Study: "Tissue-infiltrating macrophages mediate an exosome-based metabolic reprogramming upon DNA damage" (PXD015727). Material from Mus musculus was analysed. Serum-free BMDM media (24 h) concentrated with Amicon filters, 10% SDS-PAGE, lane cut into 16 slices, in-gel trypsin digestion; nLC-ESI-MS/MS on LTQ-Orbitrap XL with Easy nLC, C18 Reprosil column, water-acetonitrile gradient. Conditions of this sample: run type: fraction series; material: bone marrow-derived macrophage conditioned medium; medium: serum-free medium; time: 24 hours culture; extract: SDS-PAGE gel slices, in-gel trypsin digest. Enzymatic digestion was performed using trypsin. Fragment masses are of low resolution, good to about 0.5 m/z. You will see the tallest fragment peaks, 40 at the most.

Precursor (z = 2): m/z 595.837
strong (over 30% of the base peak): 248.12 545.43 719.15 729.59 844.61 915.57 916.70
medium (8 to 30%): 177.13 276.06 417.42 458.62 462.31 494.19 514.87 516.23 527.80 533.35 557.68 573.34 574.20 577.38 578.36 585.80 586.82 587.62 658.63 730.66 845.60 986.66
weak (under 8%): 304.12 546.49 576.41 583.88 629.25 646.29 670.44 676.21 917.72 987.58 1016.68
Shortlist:
1) (cam)-FAADAIKLER | 85%
2) none of these | 15%
Modified residues: carbamidomethylation on the N-terminus
Share of listed intensity explained: 67%
Bond coverage: 9 of 9
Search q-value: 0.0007
Source protein: Transaldolase (Taldo1, Q93092)
Protein positions: 315-324
Neutral mass: 1189.659 Da
Order not fixed by the main ion series: none
Fragment assignments: 177.13 -> a1, 248.12 -> a2, 304.12 -> y2, 417.42 -> y3, 458.62 -> y8(2+), 462.31 -> b4, 494.19 -> y9(2+), 533.35 -> b5, 545.43 -> y4, 546.49 -> y4+i, 586.82 -> precursor-H2O(2+), 646.29 -> b6, 658.63 -> y5, 729.59 -> y6, 730.66 -> y6+i, 844.61 -> y7, 845.60 -> y7+i, 915.57 -> y8, 916.70 -> y8+i, 986.66 -> y9, 987.58 -> y9+i, 1016.68 -> b9